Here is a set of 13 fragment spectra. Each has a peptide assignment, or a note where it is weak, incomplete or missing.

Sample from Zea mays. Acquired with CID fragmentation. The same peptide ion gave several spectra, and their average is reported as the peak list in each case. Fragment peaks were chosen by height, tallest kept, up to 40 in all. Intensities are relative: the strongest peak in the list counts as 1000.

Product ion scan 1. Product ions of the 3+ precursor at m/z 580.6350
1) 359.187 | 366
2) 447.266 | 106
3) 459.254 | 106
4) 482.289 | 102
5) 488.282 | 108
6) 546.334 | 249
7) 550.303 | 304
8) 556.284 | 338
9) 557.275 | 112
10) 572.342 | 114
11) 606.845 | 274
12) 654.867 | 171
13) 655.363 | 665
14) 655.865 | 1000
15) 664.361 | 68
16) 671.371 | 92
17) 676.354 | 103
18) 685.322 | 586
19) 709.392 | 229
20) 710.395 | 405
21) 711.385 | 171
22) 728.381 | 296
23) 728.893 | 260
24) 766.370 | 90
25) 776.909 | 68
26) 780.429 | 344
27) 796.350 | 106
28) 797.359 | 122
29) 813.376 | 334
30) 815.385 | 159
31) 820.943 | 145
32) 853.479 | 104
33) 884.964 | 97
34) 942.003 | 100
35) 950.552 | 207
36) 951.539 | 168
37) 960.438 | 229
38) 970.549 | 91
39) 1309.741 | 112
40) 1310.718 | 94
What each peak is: b4 = 447.266, internal-PVVY = 459.254, b5 = 546.334, y4 = 556.284, y5 = 685.322, b6 = 709.392, b7 = 780.429, y6-17 = 796.350, y6 = 813.376, y7 = 960.438
Leading candidate: IHPVVYAFQEFSFR
Reliability: 99%
Elemental formula: C85H118N20O20
Share of listed intensity explained: 30%
Stretches of unproven order: I1-V4, F11-R14

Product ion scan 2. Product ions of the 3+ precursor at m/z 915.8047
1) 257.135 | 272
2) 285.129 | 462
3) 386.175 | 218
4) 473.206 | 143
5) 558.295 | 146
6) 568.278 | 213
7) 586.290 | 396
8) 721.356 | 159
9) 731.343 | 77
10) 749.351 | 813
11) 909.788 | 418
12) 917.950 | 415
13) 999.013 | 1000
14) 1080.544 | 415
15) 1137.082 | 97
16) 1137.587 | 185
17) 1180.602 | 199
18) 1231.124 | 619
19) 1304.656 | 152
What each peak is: a2 = 257.135, b2 = 285.129, b3 = 386.175, b4 = 473.206, a5 = 558.295, b5-18 = 568.278, b5 = 586.290, a6 = 721.356, b13^2 = 731.343, b6 = 749.351, p-18^3 = 909.788, y17^2 = 999.013, y18^2 = 1080.544, y19^2 = 1137.082, y19^2 M+1 = 1137.587, y20^2 = 1180.602, y21^2 = 1231.124, y22^2 = 1304.656
Leading candidate: HFTSLYPQVSEATVTIVERPWER
Reliability: 90%
Elemental formula: C125H189N33O37
Share of listed intensity explained: 94%
Stretches of unproven order: P7-T13, V14-R23

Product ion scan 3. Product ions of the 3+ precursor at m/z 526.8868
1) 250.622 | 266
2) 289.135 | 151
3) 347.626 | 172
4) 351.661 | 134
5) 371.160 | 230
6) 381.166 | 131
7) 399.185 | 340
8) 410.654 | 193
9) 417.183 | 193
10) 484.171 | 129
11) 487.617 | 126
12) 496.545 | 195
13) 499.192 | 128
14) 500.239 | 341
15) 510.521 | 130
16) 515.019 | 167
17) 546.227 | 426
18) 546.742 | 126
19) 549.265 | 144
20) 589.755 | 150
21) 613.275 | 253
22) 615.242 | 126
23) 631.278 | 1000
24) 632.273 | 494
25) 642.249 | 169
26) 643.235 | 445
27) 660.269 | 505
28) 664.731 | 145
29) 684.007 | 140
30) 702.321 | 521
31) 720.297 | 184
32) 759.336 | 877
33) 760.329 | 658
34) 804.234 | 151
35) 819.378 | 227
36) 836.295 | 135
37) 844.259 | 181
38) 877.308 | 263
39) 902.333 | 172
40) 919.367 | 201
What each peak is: y4^2 = 250.622, y6^2 = 351.661, y7-18^2 = 371.160, y3 = 399.185, b7^2 = 410.654, b4 = 417.183, y4 = 500.239, b5 = 546.227, y5-18 = 613.275, y5 = 631.278, a6 = 632.273, b6-18 = 642.249, b6-17 = 643.235, b6 = 660.269, y6 = 702.321, y7 = 759.336, y7 M+1 = 760.329, b8 = 877.308, y8-17 = 902.333, y8 = 919.367
Leading candidate: KGAC[Carbamidomethyl]ENC[Carbamidomethyl]GAMTHDK
Reliability: 99%
Elemental formula: C60H99N21O23S3
Share of listed intensity explained: 72%
Stretches of unproven order: K1-C4, H12-K14

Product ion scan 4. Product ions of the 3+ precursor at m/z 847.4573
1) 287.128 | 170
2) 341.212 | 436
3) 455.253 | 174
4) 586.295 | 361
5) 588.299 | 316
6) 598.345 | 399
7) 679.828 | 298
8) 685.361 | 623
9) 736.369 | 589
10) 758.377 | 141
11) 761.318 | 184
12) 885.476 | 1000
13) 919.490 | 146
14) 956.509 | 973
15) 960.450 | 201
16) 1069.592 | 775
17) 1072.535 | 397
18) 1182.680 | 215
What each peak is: internal-TGQ = 287.128, y3 = 341.212, y4 = 455.253, y5 = 586.295, b6 = 598.345, y6 = 685.361, b7 = 758.377, y8 = 885.476, y9 = 956.509, y10 = 1069.592, b10 = 1072.535, y11 = 1182.680
Leading candidate: IASVNLC[Carbamidomethyl]SNITGQILASLVMNPPK
Reliability: 90%
Elemental formula: C110H190N30O34S2
Share of listed intensity explained: 77%
Stretches of unproven order: I1-L6, S8-I10, T11-Q13, S17-L18, P22-K24

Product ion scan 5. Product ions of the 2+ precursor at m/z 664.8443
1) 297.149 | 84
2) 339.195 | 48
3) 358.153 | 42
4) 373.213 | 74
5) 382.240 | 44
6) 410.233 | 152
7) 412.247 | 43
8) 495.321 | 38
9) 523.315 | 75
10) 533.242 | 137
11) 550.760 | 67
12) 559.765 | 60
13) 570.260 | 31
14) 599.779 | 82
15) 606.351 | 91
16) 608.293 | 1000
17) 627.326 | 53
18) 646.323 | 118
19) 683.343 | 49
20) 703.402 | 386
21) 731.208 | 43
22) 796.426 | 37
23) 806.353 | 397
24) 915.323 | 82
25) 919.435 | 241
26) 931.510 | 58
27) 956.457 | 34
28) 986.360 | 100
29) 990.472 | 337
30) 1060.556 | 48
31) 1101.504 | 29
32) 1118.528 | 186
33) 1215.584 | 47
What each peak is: internal-PQA = 297.149, b3 = 339.195, y3 = 373.213, a4 = 382.240, b4 = 410.233, a5 = 495.321, b5 = 523.315, y4 = 533.242, y9-18^2 = 550.760, y9^2 = 559.765, internal-PQAIC[Carbamidomethyl] = 570.260, y10-17^2 = 599.779, y10^2 = 608.293, y5 = 646.323, b6 = 683.343, b7 = 796.426, y6 = 806.353, y7 = 919.435, b8 = 956.457, y8 = 990.472, y9-17 = 1101.504, y9 = 1118.528, y10 = 1215.584
Leading candidate: IPQAIC[Carbamidomethyl]IC[Carbamidomethyl]PTR
Reliability: 99%
Elemental formula: C56H97N17O16S2
Share of listed intensity explained: 78%
Stretches of unproven order: P9-R11

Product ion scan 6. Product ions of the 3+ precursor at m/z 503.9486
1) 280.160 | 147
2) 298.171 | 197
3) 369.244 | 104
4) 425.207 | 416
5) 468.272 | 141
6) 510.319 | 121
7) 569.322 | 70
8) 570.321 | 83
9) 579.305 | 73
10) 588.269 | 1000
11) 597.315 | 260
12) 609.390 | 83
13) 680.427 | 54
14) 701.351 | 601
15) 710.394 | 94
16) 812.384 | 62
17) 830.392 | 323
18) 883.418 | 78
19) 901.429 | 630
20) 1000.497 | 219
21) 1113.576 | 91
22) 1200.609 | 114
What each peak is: internal-PSL-18 = 280.160, internal-PSL = 298.171, y3 = 425.207, internal-PSLVA = 468.272, b5 = 510.319, y4 = 588.269, internal-PSLVAE = 597.315, b6 = 609.390, b7 = 680.427, y5 = 701.351, y6-18 = 812.384, y6 = 830.392, y7-18 = 883.418, y7 = 901.429, y8 = 1000.497, y9 = 1113.576, y10 = 1200.609
Leading candidate: IVPSLVAELYSYR
Reliability: 99%
Elemental formula: C71H112N16O20
Share of listed intensity explained: 91%
Stretches of unproven order: I1-P3, S11-R13

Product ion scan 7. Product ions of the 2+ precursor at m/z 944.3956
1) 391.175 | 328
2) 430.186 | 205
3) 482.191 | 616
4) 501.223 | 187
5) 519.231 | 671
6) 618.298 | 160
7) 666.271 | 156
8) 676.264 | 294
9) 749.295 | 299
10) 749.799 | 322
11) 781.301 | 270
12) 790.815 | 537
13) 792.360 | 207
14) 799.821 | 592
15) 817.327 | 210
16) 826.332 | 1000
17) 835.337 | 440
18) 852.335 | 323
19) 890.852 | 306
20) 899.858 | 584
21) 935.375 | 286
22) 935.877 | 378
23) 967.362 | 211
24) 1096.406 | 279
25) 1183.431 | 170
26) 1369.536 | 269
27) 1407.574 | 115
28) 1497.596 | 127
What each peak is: y4 = 391.175, internal-QTAE = 430.186, b4 = 482.191, y5-18 = 501.223, y5 = 519.231, y6 = 618.298, b6 = 666.271, b13-18^2 = 676.264, b14^2 = 749.295, b14^2 M+1 = 749.799, b7 = 781.301, b15-18^2 = 790.815, y8 = 792.360, b15^2 = 799.821, b16-18^2 = 826.332, b16^2 = 835.337, b8 = 852.335, b17-18^2 = 890.852, b17^2 = 899.858, p-18^2 = 935.375, p-17^2 = 935.877, b9 = 967.362, b10 = 1096.406, b11 = 1183.431, b13 = 1369.536, b14 = 1497.596
Leading candidate: HESQPSDADESSVQTAEA
Reliability: 99%
Elemental formula: C74H114N22O36
Share of listed intensity explained: 97%
Stretches of unproven order: H1-Q4, P5-S6

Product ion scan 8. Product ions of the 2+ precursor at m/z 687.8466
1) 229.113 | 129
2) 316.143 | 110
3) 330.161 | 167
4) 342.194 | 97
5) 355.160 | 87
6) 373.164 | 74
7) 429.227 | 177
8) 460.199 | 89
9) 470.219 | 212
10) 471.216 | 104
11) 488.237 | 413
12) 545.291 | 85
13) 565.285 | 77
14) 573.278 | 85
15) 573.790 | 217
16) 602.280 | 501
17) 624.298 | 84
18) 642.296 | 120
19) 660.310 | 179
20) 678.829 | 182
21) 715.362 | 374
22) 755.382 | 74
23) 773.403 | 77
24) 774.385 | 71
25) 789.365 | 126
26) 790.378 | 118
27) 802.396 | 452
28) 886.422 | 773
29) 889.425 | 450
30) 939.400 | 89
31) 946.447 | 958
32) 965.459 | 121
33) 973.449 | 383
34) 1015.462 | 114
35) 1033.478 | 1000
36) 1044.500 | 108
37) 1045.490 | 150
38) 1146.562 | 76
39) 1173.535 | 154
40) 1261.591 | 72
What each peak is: b2 = 229.113, internal-DIS = 316.143, b3 = 342.194, internal-DISG = 373.164, b4 = 429.227, y4-17 = 471.216, y4 = 488.237, a6 = 545.291, b6 = 573.278, y11^2 = 573.790, y5 = 602.280, b7-18 = 642.296, b7 = 660.310, p-18^2 = 678.829, y6 = 715.362, b8-18 = 755.382, b8 = 773.403, y7 = 802.396, y8 = 889.425, y9 = 946.447, y10-18 = 1015.462, y10 = 1033.478, y11 = 1146.562, y12 = 1261.591
Leading candidate: LDISGSSINPSER
Reliability: 99%
Elemental formula: C56H95N17O23
Share of listed intensity explained: 69%
Stretches of unproven order: P10-R13

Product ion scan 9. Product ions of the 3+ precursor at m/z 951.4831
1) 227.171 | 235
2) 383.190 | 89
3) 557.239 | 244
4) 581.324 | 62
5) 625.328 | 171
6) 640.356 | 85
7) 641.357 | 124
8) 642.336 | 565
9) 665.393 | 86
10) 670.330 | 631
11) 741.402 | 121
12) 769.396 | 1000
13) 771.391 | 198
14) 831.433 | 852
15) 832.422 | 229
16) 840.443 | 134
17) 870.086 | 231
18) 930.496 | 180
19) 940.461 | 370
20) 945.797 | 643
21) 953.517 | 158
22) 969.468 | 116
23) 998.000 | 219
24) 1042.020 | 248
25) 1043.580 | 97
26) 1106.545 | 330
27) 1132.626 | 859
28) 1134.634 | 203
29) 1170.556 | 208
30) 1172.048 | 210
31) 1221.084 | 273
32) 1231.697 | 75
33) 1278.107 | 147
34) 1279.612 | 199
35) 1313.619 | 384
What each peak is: b2 = 227.171, b6 = 642.336, b7 = 771.391, y8 = 831.433, y8 M+1 = 832.422, y16^2 = 840.443, y9 = 930.496, p-17^3 = 945.797, y18^2 = 969.468, y19^2 = 998.000, y10 = 1043.580, y22^2 = 1170.556, y23^2 = 1221.084, y24^2 = 1278.107, y25^2 = 1313.619
Leading candidate: ILANTEESGEELIADSHLVPATMVGQK
Reliability: 90%
Elemental formula: C122H202N32O44S
Share of listed intensity explained: 45%
Stretches of unproven order: L12-H17, P20-K27

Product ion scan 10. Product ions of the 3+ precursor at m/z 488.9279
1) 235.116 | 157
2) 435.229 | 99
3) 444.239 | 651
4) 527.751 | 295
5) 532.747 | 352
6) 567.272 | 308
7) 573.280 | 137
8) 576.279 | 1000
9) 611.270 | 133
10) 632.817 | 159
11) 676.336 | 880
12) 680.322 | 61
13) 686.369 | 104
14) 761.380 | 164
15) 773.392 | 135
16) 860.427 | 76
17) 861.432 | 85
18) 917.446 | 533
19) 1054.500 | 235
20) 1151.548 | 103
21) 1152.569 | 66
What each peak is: internal-PH = 235.116, internal-SLPH = 435.229, y4 = 444.239, y10^2 = 527.751, y11-18^2 = 567.272, y5 = 573.280, y11^2 = 576.279, y12^2 = 632.817, y13^2 = 676.336, y6 = 686.369, b8-18 = 761.380, y7 = 773.392, y8 = 860.427, y9 = 917.446, y10 = 1054.500, y11 = 1151.548, y11 M+1 = 1152.569
Leading candidate: ISLPHGSSLEPAEK
Reliability: 99%
Elemental formula: C64H105N17O22
Share of listed intensity explained: 89%
Stretches of unproven order: P11-K14

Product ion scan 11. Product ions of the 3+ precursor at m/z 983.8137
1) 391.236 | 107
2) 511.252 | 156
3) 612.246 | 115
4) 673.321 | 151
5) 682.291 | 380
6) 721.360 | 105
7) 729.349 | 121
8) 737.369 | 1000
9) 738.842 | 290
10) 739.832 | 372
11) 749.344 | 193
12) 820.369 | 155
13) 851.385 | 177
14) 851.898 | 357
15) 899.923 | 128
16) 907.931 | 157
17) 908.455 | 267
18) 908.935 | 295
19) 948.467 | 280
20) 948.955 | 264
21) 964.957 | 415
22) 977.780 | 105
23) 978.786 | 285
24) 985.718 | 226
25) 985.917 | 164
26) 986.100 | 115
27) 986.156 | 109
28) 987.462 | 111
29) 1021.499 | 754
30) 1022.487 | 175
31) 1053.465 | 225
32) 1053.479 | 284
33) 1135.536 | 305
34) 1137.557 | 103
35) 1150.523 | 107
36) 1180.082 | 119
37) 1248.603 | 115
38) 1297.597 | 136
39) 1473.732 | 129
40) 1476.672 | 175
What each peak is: y3 = 391.236, y9^2 = 511.252, b12^2 = 682.291, y13^2 = 737.369, b13^2 = 738.842, b15^2 = 851.385, b15^2 M+1 = 851.898, b16^2 = 907.931, b17^2 = 964.957, p-18^3 = 977.780, y17^2 = 987.462, y9 = 1021.499, y9 M+1 = 1022.487, y10 = 1135.536, y11 = 1248.603, y13 = 1473.732, b13 = 1476.672
Leading candidate: KALEEQYGGEEELPQINPGFNNTPFK
Reliability: 90%
Elemental formula: C132H197N33O44
Share of listed intensity explained: 53%
Stretches of unproven order: K1-G9, P14-Q15, P18-T23, P24-K26

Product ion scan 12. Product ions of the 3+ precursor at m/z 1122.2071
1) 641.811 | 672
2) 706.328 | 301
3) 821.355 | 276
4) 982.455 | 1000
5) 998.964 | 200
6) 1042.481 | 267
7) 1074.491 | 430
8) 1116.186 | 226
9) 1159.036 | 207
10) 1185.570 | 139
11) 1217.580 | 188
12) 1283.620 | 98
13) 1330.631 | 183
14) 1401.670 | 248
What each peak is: y12^2 = 641.811, y6 = 706.328, y7 = 821.355, y19^2 = 982.455, y21^2 = 1074.491, p-18^3 = 1116.186, y11 = 1185.570, b13 = 1217.580, b15 = 1401.670
Leading candidate: KELASGSTTSSPAPSPPPSTDSPPPAVDPDAFEK
Reliability: 60%

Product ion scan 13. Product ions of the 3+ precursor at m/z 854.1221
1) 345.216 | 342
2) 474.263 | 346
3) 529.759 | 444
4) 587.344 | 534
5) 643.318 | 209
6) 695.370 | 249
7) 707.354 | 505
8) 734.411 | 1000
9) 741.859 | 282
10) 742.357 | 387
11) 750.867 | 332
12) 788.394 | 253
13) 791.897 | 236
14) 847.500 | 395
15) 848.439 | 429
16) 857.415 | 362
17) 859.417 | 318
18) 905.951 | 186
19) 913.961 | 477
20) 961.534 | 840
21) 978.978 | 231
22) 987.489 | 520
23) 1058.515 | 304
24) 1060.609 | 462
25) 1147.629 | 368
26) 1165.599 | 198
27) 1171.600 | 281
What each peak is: y3 = 345.216, y4 = 474.263, b10^2 = 529.759, y5 = 587.344, b12^2 = 643.318, y12^2 = 695.370, b13^2 = 707.354, y6 = 734.411, b14-18^2 = 741.859, b14-17^2 = 742.357, b14^2 = 750.867, b7 = 788.394, b15-17^2 = 791.897, y7 = 847.500, p-17^3 = 848.439, b16^2 = 857.415, b8 = 859.417, b17^2 = 913.961, y8 = 961.534, b18-17^2 = 978.978, b9 = 987.489, b10 = 1058.515, y9 = 1060.609, y10 = 1147.629, b11 = 1171.600
Leading candidate: KFSPQEAAQALNQSVNLFLEIGR
Reliability: 99%
Elemental formula: C114H182N32O35
Share of listed intensity explained: 96%
Stretches of unproven order: K1-A7, I21-R23